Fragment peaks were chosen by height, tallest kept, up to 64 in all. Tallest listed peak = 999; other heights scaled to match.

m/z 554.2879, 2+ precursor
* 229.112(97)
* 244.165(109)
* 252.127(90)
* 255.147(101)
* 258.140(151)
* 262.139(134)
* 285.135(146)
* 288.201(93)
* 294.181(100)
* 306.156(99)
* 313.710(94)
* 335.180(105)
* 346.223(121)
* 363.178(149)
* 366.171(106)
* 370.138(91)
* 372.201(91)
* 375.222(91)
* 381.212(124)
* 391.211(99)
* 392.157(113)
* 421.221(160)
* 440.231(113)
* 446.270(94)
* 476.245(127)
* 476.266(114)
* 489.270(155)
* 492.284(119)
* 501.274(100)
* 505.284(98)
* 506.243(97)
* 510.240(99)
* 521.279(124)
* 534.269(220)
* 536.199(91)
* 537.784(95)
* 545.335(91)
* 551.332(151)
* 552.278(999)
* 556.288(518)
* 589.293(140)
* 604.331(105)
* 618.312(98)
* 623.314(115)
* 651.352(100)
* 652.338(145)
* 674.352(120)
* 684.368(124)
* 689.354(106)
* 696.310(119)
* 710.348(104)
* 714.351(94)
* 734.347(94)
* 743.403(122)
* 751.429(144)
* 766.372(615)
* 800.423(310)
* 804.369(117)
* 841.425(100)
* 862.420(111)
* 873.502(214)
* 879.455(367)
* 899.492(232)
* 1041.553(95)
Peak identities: 262.14 -> y2 +DK; 375.22 -> y3 +I; 489.27 -> y4 +N; 766.37 -> y7 +GGY; 879.46 -> y8 +L; 440.23 -> y8++; 381.21 -> b4-H2O
Candidates:
* EVLGGYNIDK (0.99)
Mods: none
Elemental formula: C49H78N12O17
Share of listed intensity explained: 16%
Bond coverage: 5 of 9
Neutral mass: 1106.561 Da
Residues whose order the peaks leave open: E1-V2, G4-Y6, D9-K10

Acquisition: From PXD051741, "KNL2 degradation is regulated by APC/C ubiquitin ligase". Organism(s): Arabidopsis thaliana. Recorded for this sample: extract: IgG bead affinity purification, in-gel tryptic digest. Peptides were produced with trypsin as the protease. What were the spectra measured on? maXis.